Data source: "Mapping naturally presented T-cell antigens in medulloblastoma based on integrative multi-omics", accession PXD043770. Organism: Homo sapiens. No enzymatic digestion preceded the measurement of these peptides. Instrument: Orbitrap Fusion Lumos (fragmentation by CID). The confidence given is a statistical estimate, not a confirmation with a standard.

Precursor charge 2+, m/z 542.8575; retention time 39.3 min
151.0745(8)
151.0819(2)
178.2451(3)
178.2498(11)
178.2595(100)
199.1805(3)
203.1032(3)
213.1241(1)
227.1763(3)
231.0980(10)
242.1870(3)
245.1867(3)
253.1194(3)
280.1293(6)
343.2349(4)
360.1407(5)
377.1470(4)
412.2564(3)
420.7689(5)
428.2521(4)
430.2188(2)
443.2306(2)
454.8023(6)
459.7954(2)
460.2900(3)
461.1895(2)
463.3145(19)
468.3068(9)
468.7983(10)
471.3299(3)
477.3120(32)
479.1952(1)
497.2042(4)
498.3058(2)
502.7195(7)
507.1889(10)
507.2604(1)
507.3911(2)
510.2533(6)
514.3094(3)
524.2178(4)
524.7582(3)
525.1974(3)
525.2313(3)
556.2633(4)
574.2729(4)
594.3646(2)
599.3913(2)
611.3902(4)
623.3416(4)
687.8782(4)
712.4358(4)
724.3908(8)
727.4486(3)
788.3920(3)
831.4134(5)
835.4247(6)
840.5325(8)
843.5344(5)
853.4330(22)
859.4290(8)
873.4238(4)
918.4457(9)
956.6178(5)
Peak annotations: 227.1763 [y2-H2O]; 242.1870 [b2]; 245.1867 [y2]; 343.2349 [b3]; 412.2564 [b7-NH3++]; 420.7689 [b7++]; 468.3068 [b8-H2O++]; 468.7983 [b8-NH3++]; 471.3299 [b4]; 477.3120 [b8++]; 498.3058 [int. KQQL]; 599.3913 [b5]; 727.4486 [b6]; 840.5325 [b7]; 843.5344 [y7]; 956.6178 [y8]
Suggested sequence: KLTKQQLIL
Est. probability: 99%
Lower-ranked matches: none found
Theoretical neutral mass: 1083.7016 Da | Cleavages seen: 8 of 8 | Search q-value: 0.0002 | Source protein: 26S proteasome non-ATPase regulatory subunit 8 (PSMD8, P48556) | Residues whose order the peaks leave open: none
Apparently also in the isolation window: TEETLKESF, 2+, precursor 542.26. Ions: 231.0980 [b2]; 253.1194 [y2]; 360.1407 [b3]; 461.1895 [b4]; 510.2533 [y4]; 574.2729 [b5]; 623.3416 [y5]; 724.3908 [y6]; 831.4134 [b7]; 853.4330 [y7]; 918.4457 [b8]